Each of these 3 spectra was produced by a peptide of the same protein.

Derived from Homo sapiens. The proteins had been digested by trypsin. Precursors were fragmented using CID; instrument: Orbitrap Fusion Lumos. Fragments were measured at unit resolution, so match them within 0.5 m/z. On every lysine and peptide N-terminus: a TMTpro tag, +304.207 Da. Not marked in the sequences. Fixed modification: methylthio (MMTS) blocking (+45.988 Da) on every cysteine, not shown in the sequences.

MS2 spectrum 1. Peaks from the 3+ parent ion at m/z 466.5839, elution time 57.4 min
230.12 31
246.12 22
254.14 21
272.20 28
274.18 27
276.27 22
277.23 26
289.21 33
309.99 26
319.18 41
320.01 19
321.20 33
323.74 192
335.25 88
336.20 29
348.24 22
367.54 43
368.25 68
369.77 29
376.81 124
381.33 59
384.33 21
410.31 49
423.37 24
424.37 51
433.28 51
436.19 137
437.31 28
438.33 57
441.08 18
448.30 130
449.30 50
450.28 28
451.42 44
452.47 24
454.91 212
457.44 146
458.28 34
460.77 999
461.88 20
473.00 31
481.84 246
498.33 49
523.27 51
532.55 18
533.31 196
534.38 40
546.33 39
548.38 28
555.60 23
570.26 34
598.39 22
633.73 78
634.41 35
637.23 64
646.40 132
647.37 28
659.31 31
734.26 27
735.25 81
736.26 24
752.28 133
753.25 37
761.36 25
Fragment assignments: 289.21 [y2+]; 436.19 [y3+]; 523.27 [y4+]; 637.23 [y5+]; 319.18 [y5++]; 752.28 [y6+]; 376.81 [y6++]; 533.31 [b2+]; 646.40 [b3+]; 323.74 [b3++]; 761.36 [b4+]; 481.84 [b6++]; 735.25 [y6-NH3+]; 460.77 [precursor-H2O+++]; 437.31 [y3+ iso1]; 534.38 [b2+ iso1]; 647.37 [b3+ iso1]; 736.26 [y6-NH3+ iso1]; 753.25 [y6+ iso1]
Leading candidate: DLIDNSFNR (0.99)

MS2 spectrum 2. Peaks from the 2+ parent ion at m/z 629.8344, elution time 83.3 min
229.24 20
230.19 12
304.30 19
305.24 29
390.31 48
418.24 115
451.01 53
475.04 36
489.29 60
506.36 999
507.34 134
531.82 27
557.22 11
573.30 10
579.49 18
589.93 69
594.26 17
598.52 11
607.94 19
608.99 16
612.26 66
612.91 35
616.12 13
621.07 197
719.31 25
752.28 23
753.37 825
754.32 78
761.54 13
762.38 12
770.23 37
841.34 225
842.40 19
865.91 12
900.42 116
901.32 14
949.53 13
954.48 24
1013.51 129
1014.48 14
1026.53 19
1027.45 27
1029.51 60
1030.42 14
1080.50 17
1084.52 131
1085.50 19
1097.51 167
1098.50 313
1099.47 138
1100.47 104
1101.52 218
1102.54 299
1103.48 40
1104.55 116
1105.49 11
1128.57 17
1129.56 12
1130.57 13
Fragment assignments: 506.36 [y4+]; 770.23 [y6+]; 841.34 [y7+]; 418.24 [b1+]; 753.37 [b4+]; 900.42 [b5+]; 1013.51 [b6+]; 1084.52 [b7+]; 229.24 [y2-NH3+]; 752.28 [y6-H2O+]; 390.31 [a1+]; 621.07 [precursor-H2O++]; 507.34 [y4+ iso1]; 754.32 [b4+ iso1]; 842.40 [y7+ iso1]; 901.32 [b5+ iso1]; 1014.48 [b6+ iso1]; 1085.50 [b7+ iso1]
Leading candidate: LACDFLAR (0.99)

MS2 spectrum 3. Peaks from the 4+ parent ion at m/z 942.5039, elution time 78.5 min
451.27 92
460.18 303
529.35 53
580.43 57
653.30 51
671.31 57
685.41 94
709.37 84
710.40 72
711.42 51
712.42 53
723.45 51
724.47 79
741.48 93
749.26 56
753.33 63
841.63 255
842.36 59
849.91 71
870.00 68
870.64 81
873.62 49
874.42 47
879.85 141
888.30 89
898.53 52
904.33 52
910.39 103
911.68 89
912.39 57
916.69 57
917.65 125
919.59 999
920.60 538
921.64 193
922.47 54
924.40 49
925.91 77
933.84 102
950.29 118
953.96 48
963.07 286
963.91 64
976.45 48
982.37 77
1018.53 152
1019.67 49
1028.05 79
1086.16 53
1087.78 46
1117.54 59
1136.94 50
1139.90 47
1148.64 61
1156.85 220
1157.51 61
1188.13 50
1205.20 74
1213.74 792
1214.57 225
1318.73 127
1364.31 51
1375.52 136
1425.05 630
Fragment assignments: 451.27 [y1+]; 580.43 [y2+]; 709.37 [y3+]; 919.59 [y5+]; 460.18 [y5++]; 1018.53 [y6+]; 888.30 [y17+++]; 898.53 [b10++]; 963.07 [b11++]; 1156.85 [b14++]; 1213.74 [b15++]; 1318.73 [b17++]; 1375.52 [b18++]; 1425.05 [b19++]; 920.60 [y5+ iso1]; 1019.67 [y6+ iso1]
Leading candidate: LTEVQDDKEEEEEENPLLVPLEEK (0.99)

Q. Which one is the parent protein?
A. pre-rRNA 2'-O-ribose RNA methyltransferase FTSJ3 (FTSJ3, Q8IY81).

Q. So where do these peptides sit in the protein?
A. LACDFLAR (143-150), LTEVQDDKEEEEEENPLLVPLEEK (495-518), DLIDNSFNR (683-691).

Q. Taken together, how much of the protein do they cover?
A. 5%, that is 41 of 847 residues.